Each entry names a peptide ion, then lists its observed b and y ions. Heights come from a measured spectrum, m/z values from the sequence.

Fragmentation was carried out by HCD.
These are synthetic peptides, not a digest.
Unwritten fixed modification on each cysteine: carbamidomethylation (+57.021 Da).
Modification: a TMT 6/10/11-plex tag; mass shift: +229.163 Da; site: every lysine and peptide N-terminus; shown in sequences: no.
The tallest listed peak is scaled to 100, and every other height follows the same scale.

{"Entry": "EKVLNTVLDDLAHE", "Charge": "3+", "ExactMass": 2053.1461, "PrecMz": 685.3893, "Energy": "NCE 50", "data": {"148.060": [2, "y1"], "285.119": [77, "y2"], "356.156": [7, "y3"], "358.739": [28, "b2(2+)"], "359.213": [18, "b1"], "408.273": [38, "b3(2+)"], "464.815": [39, "b4(2+)"], "521.837": [100, "b5(2+)"], "572.361": [55, "b6(2+)"], "621.895": [10, "b7(2+)"], "678.437": [2, "b8(2+)"], "716.471": [14, "b2"], "735.950": [4, "b9(2+)"], "793.464": [3, "b10(2+)"], "815.539": [7, "b3"], "928.623": [4, "b4"], "1042.666": [7, "b5"], "1143.714": [2, "b6"]}}

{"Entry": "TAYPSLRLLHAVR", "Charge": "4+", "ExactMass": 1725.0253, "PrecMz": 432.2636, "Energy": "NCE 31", "data": {"175.119": [28, "y1"], "241.645": [8, "y4(2+)"], "274.187": [6, "y2"], "331.218": [15, "b1"], "345.224": [25, "y3"], "387.912": [23, "y10(3+)"], "402.255": [87, "b2"], "432.780": [23, "y7(2+)"], "489.322": [12, "y8(2+)"], "509.798": [9, "b7(2+)"], "532.838": [45, "y9(2+)"], "565.318": [29, "b3"], "566.340": [13, "b8(2+)"], "581.364": [100, "y10(2+)"], "595.367": [3, "y5"], "622.882": [25, "b9(2+)"], "662.896": [3, "y11(2+)"], "691.411": [1, "b10(2+)"], "698.415": [3, "y12(2+)"], "708.452": [4, "y6"]}}

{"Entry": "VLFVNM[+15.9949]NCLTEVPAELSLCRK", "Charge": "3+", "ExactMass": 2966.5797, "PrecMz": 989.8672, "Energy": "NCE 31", "data": {"329.239": [31, "b1"], "376.276": [12, "y1"], "442.323": [26, "b2"], "503.307": [17, "y6(2+)"], "567.829": [3, "y7(2+)"], "589.391": [26, "b3"], "651.874": [64, "y9(2+)"], "688.460": [33, "b4"], "701.408": [23, "y10(2+)"], "765.929": [7, "y11(2+)"], "802.502": [16, "b5"], "816.453": [15, "y12(2+)"], "872.995": [6, "y13(2+)"], "892.524": [8, "y5"], "949.538": [12, "b6"], "953.010": [8, "y14(2+)"], "1005.608": [7, "y6"], "1010.032": [9, "y15(2+)"], "1063.581": [6, "b7"], "1083.550": [4, "y16(2+)"], "1140.571": [15, "y17(2+)"], "1190.105": [7, "y18(2+)"], "1205.687": [7, "y8"], "1223.611": [6, "b8"], "1263.639": [11, "y19(2+)"], "1302.740": [100, "y9"], "1320.182": [8, "y20(2+)"], "1401.809": [8, "y10"], "1530.851": [5, "y11"], "1631.899": [6, "y12"], "1665.854": [4, "b12"]}}

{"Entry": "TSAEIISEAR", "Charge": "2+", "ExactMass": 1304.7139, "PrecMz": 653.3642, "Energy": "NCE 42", "data": {"175.119": [66, "y1"], "246.156": [93, "y2"], "331.218": [17, "b1"], "375.199": [4, "y3"], "418.250": [15, "b2"], "462.231": [9, "y4"], "489.287": [19, "b3"], "575.315": [8, "y5"], "618.330": [100, "b4"], "688.399": [15, "y6"], "731.414": [48, "b5"], "817.441": [5, "y7"], "844.498": [11, "b6"], "888.479": [5, "y8"], "931.530": [6, "b7"], "975.511": [10, "y9"], "1060.572": [2, "b8"]}}

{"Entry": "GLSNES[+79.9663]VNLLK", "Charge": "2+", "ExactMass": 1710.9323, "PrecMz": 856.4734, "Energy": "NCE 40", "data": {"287.192": [32, "b1"], "376.276": [100, "y1"], "400.276": [24, "b2"], "487.308": [14, "b3"], "489.360": [29, "y2"], "601.351": [21, "b4"], "602.444": [11, "y3"], "713.381": [3, "y10(2+)"], "716.487": [15, "y4"], "730.393": [19, "b5"], "815.555": [6, "y5"]}}

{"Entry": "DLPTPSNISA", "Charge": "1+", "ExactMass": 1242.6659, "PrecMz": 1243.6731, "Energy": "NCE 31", "data": {"345.197": [57, "b1"], "458.281": [91, "b2"], "555.334": [22, "b3"], "588.299": [32, "y6"], "656.382": [100, "b4"], "689.346": [2, "y7"], "753.434": [1, "b5"], "786.399": [26, "y8"], "840.466": [13, "b6"], "899.483": [10, "y9"], "954.509": [48, "b7"], "1067.593": [31, "b8"], "1154.625": [11, "b9"]}}

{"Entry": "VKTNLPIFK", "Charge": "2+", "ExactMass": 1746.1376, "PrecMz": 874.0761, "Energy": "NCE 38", "data": {"329.239": [21, "b1"], "376.276": [100, "y1"], "451.297": [13, "b4(2+)"], "507.839": [20, "b5(2+)"], "523.344": [47, "y2"], "556.366": [9, "b6(2+)"], "612.908": [17, "b7(2+)"], "636.428": [6, "y3"], "686.497": [25, "b2"], "709.960": [22, "y8(2+)"], "733.481": [85, "y4"], "787.544": [11, "b3"], "846.565": [28, "y5"], "901.587": [63, "b4"], "960.608": [10, "y6"], "1014.671": [53, "b5"], "1061.656": [10, "y7"], "1224.808": [17, "b7"], "1371.876": [10, "b8"], "1418.914": [9, "y8"]}}

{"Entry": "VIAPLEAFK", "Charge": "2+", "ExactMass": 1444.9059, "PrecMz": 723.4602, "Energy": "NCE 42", "data": {"329.239": [100, "b1"], "376.276": [33, "y1"], "442.323": [64, "b2"], "513.360": [42, "b3"], "523.344": [20, "y2"], "594.381": [21, "y3"], "723.424": [52, "y4"], "836.508": [4, "y5"], "852.539": [7, "b6"], "923.576": [3, "b7"], "933.561": [29, "y6"], "1004.598": [9, "y7"], "1070.645": [1, "b8"], "1117.682": [5, "y8"]}}

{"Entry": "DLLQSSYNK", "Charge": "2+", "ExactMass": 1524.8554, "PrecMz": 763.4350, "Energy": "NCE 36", "data": {"345.197": [100, "b1"], "376.276": [23, "y1"], "458.281": [51, "b2"], "490.319": [22, "y2"], "571.365": [49, "b3"], "653.382": [17, "y3"], "699.424": [32, "b4"], "740.414": [27, "y4"], "786.456": [15, "b5"], "827.446": [45, "y5"], "873.488": [10, "b6"], "955.505": [31, "y6"], "1036.551": [8, "b7"], "1068.589": [22, "y7"], "1150.594": [8, "b8"], "1181.673": [42, "y8"]}}

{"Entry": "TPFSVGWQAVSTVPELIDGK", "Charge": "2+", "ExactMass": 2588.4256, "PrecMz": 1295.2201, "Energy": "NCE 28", "data": {"331.218": [29, "b1"], "433.297": [90, "y2"], "548.324": [17, "y3"], "575.339": [10, "b3"], "661.408": [6, "y4"], "662.371": [7, "b4"], "761.440": [33, "b5"], "774.492": [7, "y5"], "818.461": [8, "b6"], "1000.588": [100, "y7"], "1004.540": [15, "b7"], "1099.656": [11, "y8"], "1130.115": [26, "y19(2+)"], "1132.599": [16, "b8"], "1200.704": [9, "y9"], "1203.636": [14, "b9"], "1287.736": [30, "y10"], "1302.704": [25, "b10"], "1386.804": [11, "y11"], "1457.841": [14, "y12"], "1490.784": [6, "b12"], "1585.900": [10, "y13"], "1589.853": [24, "b13"], "1829.001": [7, "y15"]}}

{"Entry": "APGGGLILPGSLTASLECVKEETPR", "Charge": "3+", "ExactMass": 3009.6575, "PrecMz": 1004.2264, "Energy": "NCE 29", "data": {"175.119": [4, "y1"], "272.172": [11, "y2"], "301.207": [93, "b1"], "373.219": [16, "y3"], "455.282": [6, "b3"], "494.785": [4, "y6(2+)"], "502.262": [11, "y4"], "512.303": [2, "b4"], "544.319": [2, "y7(2+)"], "569.324": [7, "b5"], "624.334": [15, "y8(2+)"], "631.305": [7, "y5"], "682.409": [33, "b6"], "688.856": [7, "y9(2+)"], "745.398": [5, "y10(2+)"], "788.914": [11, "y11(2+)"], "795.493": [52, "b7"], "824.432": [7, "y12(2+)"], "874.956": [8, "y13(2+)"], "908.577": [88, "b8"], "931.498": [5, "y14(2+)"], "975.014": [5, "y15(2+)"], "988.562": [8, "y6"], "1052.051": [82, "y17(2+)"], "1062.651": [2, "b10"], "1087.631": [4, "y7"], "1108.593": [32, "y18(2+)"], "1149.683": [5, "b11"], "1165.135": [12, "y19(2+)"], "1190.687": [5, "b20(2+)"], "1221.677": [5, "y20(2+)"], "1247.661": [14, "y8"], "1250.188": [5, "y21(2+)"], "1255.209": [11, "b21(2+)"], "1262.767": [4, "b12"], "1278.699": [4, "y22(2+)"], "1307.210": [4, "y23(2+)"], "1319.730": [14, "b22(2+)"], "1355.736": [100, "y24(2+)"], "1363.815": [2, "b13"], "1370.254": [9, "b23(2+)"], "1376.704": [20, "y9"], "1418.780": [6, "b24(2+)"], "1489.788": [7, "y10"], "1576.820": [14, "y11"], "1647.857": [11, "y12"], "1748.905": [12, "y13"], "1764.010": [4, "b17"], "1861.989": [4, "y14"], "1949.021": [2, "y15"]}}